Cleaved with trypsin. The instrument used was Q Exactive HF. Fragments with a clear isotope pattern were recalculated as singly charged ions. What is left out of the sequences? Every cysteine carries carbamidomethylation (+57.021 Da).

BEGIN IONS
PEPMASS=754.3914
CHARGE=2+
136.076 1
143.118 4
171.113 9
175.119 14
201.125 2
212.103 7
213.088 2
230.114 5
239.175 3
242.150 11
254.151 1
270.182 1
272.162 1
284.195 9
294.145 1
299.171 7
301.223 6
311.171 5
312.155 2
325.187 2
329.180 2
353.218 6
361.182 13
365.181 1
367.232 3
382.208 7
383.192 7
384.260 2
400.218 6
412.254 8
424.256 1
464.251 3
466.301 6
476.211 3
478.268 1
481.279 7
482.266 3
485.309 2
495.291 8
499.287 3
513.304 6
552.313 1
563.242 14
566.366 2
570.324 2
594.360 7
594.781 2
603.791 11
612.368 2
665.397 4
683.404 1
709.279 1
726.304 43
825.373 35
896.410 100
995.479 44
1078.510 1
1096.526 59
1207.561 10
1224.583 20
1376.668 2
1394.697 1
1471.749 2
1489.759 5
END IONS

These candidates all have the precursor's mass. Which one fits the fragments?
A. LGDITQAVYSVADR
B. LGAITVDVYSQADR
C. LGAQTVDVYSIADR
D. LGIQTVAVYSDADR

D fits best.

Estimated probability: 0.99
Assignments:
ion	m/z
immonium Y	136.08
a2+	143.12
b2+	171.11
y1+	175.12
int. TV	201.13
int. QT-H2O	212.10
int. QT	230.11
int. IQ	242.15
int. TVA-H2O	254.15
int. VAV	270.18
int. TVA	272.16
b3+	284.20
int. GIQ	299.17
int. QTV-H2O	311.17
int. QTV	329.18
y3+	361.18
a4+	384.26
int. GIQT	400.22
b4+	412.25
y4+	476.21
a5+	485.31
b5-H2O+	495.29
b5+	513.30
y5+	563.24
b6-H2O+	594.36
y11-H2O++	603.79
b6+	612.37
b7-H2O+	665.40
b7+	683.40
y6-NH3+	709.28
y6+	726.30
y7+	825.37
y8+	896.41
y9+	995.48
y10-H2O+	1078.51
y10+	1096.53
y11-NH3+	1207.56
y11+	1224.58
y13-H2O+	1376.67
y13+	1394.70